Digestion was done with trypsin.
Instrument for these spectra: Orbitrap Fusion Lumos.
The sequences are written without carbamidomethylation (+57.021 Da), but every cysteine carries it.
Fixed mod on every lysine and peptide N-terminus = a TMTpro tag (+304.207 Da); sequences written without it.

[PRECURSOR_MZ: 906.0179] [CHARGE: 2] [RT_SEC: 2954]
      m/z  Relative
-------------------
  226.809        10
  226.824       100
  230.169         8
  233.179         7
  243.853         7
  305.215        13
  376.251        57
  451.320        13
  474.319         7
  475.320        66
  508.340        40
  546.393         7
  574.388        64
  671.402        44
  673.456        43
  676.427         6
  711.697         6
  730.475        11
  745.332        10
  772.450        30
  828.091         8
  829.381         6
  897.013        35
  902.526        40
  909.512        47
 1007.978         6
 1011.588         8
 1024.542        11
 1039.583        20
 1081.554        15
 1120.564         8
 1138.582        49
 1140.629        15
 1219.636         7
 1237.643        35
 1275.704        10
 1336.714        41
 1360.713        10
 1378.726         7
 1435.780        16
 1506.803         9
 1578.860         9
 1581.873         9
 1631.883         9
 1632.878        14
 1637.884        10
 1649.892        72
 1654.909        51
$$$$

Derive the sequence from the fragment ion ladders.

The precursor ion (m/z 906.0179, charge 2+) has a neutral mass of 1810.021 Da.

The y-ion series, read from the C-terminus, with a start of 19.018 (water plus a proton):
y1 451.320: +432.302 = K(+304.21)
y2 508.340: +57.020 = G
y3 671.402: +163.062 = Y
y4 772.450: +101.048 = T
y5 909.512: +137.062 = H
y6 1024.542: +115.030 = D
y7 1081.554: +57.012 = G
y8 1138.582: +57.028 = G
y9 1237.643: +99.061 = V
y10 1336.714: +99.071 = V
y11 1435.780: +99.066 = V
MH+ - last y ion: 375.25 = A with the terminal +304.21

From a start of one proton (1.007), the b ions read from the N-terminal end:
b1 376.251: +375.244 = A with the terminal +304.21
b2 475.320: +99.069 = V
b3 574.388: +99.068 = V
b4 673.456: +99.068 = V
b5 730.475: +57.019 = G
b7 902.526: +172.051 = tentatively D + G, order unknown
b8 1039.583: +137.057 = H
b9 1140.629: +101.046 = T
b11 1360.713: +220.084 = tentatively G + Y, order unknown
Remainder from the last b ion to MH+ minus water: 432.30 = K(+304.21)

The peptide matched here is AVVVGGDHTYGK; its mass is calculated as 1810.023 Da.

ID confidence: 0.99
Annotation: b2 (475.320); b3 (574.388); b1 (376.251); y8 (1138.582); y5 (909.512); y3 (671.402); b4 (673.456); y10 (1336.714); b7 (902.526); y2 (508.340); precursor-H2O(2+) (897.013); y9 (1237.643); y4 (772.450); b8 (1039.583); y11 (1435.780); b9 (1140.629); y7 (1081.554); y1 (451.320); whole tag (305.215); b5 (730.475); y6 (1024.542); b11 (1360.713); a8 (1011.588); y8-H2O (1120.564); y9-H2O (1219.636); a3 (546.393)